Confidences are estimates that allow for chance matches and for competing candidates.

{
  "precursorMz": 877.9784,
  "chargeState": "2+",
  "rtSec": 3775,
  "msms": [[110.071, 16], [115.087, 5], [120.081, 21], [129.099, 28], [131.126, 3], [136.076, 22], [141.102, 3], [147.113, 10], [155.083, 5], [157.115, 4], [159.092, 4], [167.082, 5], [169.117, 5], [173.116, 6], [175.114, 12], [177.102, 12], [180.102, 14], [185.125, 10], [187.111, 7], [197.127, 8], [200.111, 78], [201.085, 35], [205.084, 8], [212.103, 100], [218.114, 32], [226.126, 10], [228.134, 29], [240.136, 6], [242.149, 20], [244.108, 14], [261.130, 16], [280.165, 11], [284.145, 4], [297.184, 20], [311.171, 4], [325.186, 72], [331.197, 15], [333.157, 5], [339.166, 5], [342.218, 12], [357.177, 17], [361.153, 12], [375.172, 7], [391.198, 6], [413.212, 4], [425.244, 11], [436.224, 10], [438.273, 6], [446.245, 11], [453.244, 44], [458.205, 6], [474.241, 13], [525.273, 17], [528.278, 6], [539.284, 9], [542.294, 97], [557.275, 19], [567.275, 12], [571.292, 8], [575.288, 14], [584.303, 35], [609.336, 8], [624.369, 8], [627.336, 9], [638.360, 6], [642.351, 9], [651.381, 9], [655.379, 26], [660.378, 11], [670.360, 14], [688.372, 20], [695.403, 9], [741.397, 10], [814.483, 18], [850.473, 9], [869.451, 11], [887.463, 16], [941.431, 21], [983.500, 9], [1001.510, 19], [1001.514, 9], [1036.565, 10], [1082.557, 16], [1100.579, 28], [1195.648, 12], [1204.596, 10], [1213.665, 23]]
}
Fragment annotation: 218.114 (y2 +QA), 331.197 (y3 +I), 542.294 (y5 +PN), 655.379 (y6 +L), 261.130 (b2 +LM(ox)), 375.172 (b4 +GG), 474.241 (b5 +V), 575.288 (b6 +T), 688.372 (b7 +I), 887.463 (b9 +AQ), 1001.510 (b11 +GG), 1100.579 (b12 +V), 1213.665 (b13 +L), 201.085 (y2-17), 525.273 (y5-17), 311.171 (b4-64), 557.275 (b6-18), 624.369 (b7-64), 670.360 (b7-18), 741.397 (b8-18), 983.500 (b11-18), 1195.648 (b13-18), 446.245 (a5), 660.378 (a7), 325.186 (int(LPN)), 361.153 (int(M(ox)GGV)), 438.273 (int(LPNI)), 453.244 (int(PNIQ))
Potential peptides:
1. LM(ox)GGVTIAQGGVLPNIQA, high
Molecular formula: C76H131N21O24S
Monoisotopic mass: 1753.9397 Da
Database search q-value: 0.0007
Measured neutral mass: 1753.942 Da
Peptide ends: one end was not made by the enzyme

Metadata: Sample from Acipenser baerii. The sample: material: seminal plasma; treatment: LH-RH injection. Digested with trypsin. The experiment used Orbitrap Exploris 480 as its mass spectrometer.